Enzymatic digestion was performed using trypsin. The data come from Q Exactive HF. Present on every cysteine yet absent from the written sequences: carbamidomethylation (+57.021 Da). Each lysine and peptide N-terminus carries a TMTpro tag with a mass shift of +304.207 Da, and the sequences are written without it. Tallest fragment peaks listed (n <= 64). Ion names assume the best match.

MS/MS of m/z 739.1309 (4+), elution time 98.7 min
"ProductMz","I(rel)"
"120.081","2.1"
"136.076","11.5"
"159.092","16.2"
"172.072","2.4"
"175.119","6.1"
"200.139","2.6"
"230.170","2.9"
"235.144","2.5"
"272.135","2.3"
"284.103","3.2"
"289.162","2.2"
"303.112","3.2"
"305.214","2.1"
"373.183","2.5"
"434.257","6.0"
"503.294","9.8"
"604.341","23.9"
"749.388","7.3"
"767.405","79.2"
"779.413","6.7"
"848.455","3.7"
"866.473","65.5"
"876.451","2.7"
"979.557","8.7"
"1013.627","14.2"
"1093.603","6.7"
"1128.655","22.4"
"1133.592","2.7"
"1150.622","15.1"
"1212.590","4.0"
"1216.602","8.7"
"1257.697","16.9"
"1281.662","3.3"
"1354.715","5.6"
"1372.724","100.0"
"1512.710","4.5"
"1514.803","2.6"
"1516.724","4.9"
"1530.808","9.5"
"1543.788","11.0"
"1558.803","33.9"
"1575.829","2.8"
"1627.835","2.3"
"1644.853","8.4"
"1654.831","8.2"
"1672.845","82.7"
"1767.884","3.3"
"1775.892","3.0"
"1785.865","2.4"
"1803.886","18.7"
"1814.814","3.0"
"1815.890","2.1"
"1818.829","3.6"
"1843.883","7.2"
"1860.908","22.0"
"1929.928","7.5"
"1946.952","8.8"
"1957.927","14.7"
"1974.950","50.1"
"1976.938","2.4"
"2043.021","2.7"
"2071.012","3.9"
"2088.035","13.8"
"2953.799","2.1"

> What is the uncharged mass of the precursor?
2952.494 Da, obtained as 4 × (m/z − 1.00728).

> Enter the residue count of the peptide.
19 residues.

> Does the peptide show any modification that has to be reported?
No modifications to list.

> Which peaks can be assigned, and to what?
y1	175.12
y2	289.16
y4	503.29
y5	604.34
y6	767.41
y7	866.47
y8	979.56
y9	1093.60
y10	1150.62
y11	1281.66
b1	434.26
b3	1013.63
b4	1128.66
b5	1257.70
b6	1372.72
b7	1558.80
b8	1672.85
b9	1803.89
b10	1860.91
b11	1974.95
b12	2088.04
y2-NH3	272.14
y3-NH3	373.18
y6-H2O	749.39
y7-H2O	848.46
y10-NH3	1133.59
b6-H2O	1354.72
b8-H2O	1654.83
b9-H2O	1785.87
b10-NH3	1843.88
b11-NH3	1957.93
b12-NH3	2071.01
a7	1530.81
a8	1644.85
a9	1775.89
a11	1946.95
int(GN)	172.07
int(NMG)	303.11
imm. F	120.08
imm. Y	136.08
imm. W	159.09
whole tag	305.21

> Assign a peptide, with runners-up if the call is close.
- EFKDEDWNMGNIVYTLTNR (firm)

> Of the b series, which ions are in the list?
b1, b3, b4, b5, b6, b7, b8, b9, b10, b11 and b12.